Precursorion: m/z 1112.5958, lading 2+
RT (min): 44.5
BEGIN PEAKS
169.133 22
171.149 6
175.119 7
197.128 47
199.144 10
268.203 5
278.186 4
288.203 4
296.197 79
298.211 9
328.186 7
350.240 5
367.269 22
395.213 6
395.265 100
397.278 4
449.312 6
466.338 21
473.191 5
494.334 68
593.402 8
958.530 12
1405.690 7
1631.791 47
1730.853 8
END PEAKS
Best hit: VPVVVVPEGSTSDTQEQAILR (90%)
Theoretical neutral mass: 2223.1747 Da; Precursor mass error: +1.1 ppm; Share of listed intensity explained: 94%; Bonds covered: 9 of 20; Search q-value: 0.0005; Protein match: Dolichyl-diphosphooligosaccharide--protein glycosyltransferase subunit 2 (Rpn2, Q9DBG6); Organism: Mus musculus; Observed mass: 2223.177 Da; Peptide ends: one end was not made by the enzyme
Labelled peaks:
169.133,a2
171.149,internal VV-CO
175.119,y1
197.128,b2
199.144,internal VV
268.203,a3
278.186,b3-H2O
288.203,y2
296.197,b3
298.211,internal VVV
367.269,a4
395.265,b4
397.278,internal VVVV
466.338,a5
494.334,b5
593.402,b6
958.530,y8
1405.690,y13
1631.791,y15
1730.853,y16

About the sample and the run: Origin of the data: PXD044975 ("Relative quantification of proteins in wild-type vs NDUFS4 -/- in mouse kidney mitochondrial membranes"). Material from Mus musculus was analysed. Sample details: material: kidney mitochondrial membranes; genotype: Ndufs4 knockout (-/-); health: Leigh syndrome model; time: age 4-5 weeks. Proteins were cut into peptides with trypsin. Instrument: Q Exactive HF (fragmentation by HCD).